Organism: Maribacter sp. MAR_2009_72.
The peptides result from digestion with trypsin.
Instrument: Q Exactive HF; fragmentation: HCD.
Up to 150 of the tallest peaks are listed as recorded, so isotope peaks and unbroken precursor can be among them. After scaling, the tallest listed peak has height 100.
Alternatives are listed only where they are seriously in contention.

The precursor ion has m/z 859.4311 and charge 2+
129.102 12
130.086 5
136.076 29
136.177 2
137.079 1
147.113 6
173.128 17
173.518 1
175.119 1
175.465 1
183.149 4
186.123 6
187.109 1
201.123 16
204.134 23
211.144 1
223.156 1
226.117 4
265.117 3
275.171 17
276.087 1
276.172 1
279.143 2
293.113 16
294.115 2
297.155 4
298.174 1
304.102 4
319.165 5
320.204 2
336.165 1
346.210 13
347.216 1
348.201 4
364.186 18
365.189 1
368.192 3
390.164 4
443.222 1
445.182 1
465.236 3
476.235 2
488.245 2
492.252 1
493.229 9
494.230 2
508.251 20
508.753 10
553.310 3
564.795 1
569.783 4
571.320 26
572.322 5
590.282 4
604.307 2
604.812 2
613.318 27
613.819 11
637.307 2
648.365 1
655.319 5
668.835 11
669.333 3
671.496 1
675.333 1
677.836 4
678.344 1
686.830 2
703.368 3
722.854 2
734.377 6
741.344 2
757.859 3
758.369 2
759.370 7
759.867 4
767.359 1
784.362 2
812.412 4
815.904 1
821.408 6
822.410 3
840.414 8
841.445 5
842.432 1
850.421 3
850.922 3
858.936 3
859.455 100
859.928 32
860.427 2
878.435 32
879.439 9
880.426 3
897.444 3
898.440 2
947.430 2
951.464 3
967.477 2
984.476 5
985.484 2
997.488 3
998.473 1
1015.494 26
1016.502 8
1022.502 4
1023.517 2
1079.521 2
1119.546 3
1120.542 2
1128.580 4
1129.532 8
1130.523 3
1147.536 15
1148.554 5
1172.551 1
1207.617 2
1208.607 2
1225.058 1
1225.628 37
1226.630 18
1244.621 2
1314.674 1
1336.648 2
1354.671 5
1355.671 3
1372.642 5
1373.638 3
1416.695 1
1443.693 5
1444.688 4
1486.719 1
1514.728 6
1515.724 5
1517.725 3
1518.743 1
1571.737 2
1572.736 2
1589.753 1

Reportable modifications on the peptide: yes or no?
Nope.

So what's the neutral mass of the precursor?
Using (m/z − 1.00728) × 2, the mass is 1716.848 Da.

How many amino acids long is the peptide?
It has 16 residues.

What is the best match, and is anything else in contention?
SLYEPIHGSYPQAAGK
How sure: 99%

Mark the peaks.
y1-H2O (129.102); y1-NH3 (130.086); Y immonium (136.076); Y immonium iso1 (137.079); y1 (147.113); a2 (173.128); int. PI-CO (183.149); y2-H2O (186.123); y2-NH3 (187.109); b2 (201.123); y2 (204.134); int. PI (211.144); int. PQ (226.117); int. YE-CO (265.117); y3 (275.171); y3 iso1 (276.172); int. YE (293.113); int. YE iso1 (294.115); int. PQA (297.155); y4 (346.210); y4 iso1 (347.216); int. PIH (348.201); b3 (364.186); b3 iso1 (365.189); int. PQAA (368.192); int. YEP (390.164); int. HGSY (445.182); a4 (465.236); int. PIHGS (492.252); b4 (493.229); b4 iso1 (494.230); y10(2+) (508.251); y10(2+) iso1 (508.753); y11(2+) (564.795); y6 (571.320); y6 iso1 (572.322); b5 (590.282); y12-H2O(2+) (604.307); y12-H2O(2+) iso1 (604.812); y12(2+) (613.318); y12(2+) iso1 (613.819); int. PIHGSY (655.319); y13-H2O(2+) (668.835); y13-H2O(2+) iso1 (669.333); y13(2+) (677.836); y13(2+) iso1 (678.344); b12(2+) (686.830); b6 (703.368); y7 (734.377); b14(2+) (757.859); y14(2+) (759.370); y14(2+) iso1 (759.867); y15(2+) (815.904); y8 (821.408); y8 iso1 (822.410); b7 (840.414); p-H2O(2+) (850.421); p-H2O(2+) iso1 (850.922); y9 (878.435); y9 iso1 (879.439); b8 (897.444); b8 iso1 (898.440); b9 (984.476); b9 iso1 (985.484); y10-H2O (997.488); y10-NH3 (998.473); y10 (1015.494); y10 iso1 (1016.502); a10 (1119.546); a10 iso1 (1120.542); y11 (1128.580); b10-H2O (1129.532); b10 (1147.536); y12-H2O (1207.617); y12-NH3 (1208.607); y12 (1225.628); y12 iso1 (1226.630); y13-H2O (1336.648); y13 (1354.671); y13 iso1 (1355.671); b12 (1372.642); b12 iso1 (1373.638); b13 (1443.693); b13 iso1 (1444.688); b14 (1514.728); b14 iso1 (1515.724); y14 (1517.725); b15 (1571.737); b15 iso1 (1572.736)